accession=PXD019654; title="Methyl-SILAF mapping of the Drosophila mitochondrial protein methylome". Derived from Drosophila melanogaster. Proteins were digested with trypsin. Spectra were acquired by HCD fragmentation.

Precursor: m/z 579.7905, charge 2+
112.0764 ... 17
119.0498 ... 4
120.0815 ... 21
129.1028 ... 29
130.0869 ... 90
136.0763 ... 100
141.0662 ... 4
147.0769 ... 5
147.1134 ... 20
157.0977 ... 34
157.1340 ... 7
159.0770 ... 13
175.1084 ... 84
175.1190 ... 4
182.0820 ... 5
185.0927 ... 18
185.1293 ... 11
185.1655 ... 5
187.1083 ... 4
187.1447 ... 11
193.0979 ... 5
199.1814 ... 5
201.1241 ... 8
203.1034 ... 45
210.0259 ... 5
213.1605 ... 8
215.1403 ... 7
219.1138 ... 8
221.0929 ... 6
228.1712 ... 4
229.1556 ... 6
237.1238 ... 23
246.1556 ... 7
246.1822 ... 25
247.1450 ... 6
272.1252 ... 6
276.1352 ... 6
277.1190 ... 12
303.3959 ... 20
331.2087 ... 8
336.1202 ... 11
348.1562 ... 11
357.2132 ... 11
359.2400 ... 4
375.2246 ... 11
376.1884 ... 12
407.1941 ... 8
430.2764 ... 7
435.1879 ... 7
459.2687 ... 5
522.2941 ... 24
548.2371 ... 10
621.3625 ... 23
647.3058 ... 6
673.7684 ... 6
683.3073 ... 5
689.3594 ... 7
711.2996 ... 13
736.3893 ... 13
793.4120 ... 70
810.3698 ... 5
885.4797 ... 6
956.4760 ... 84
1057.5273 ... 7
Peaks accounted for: 120.08 [imm F], 129.10 [y1-18], 130.09 [y1-17], 136.08 [imm Y], 147.11 [y1], 175.11 [a2], 185.09 [b2-18], 193.10 [internal-YG-28], 203.10 [b2], 221.09 [internal-YG], 228.17 [y2-18], 229.16 [y2-17], 246.18 [y2], 247.15 [internal-VF], 272.13 [internal-GDV], 277.12 [internal-FE], 336.12 [internal-YGD], 348.16 [b3-18], 357.21 [y3-18], 375.22 [y3], 376.19 [internal-VFE], 435.19 [internal-YGDV], 522.29 [y4], 621.36 [y5], 736.39 [y6], 793.41 [y7], 956.48 [y8], 1057.53 [y9]
Assignment: TTYGDVFEVK (prob. 99%)
Mods: none; Precursor mass error: +5.2 ppm; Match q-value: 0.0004; Stretches of unproven order: none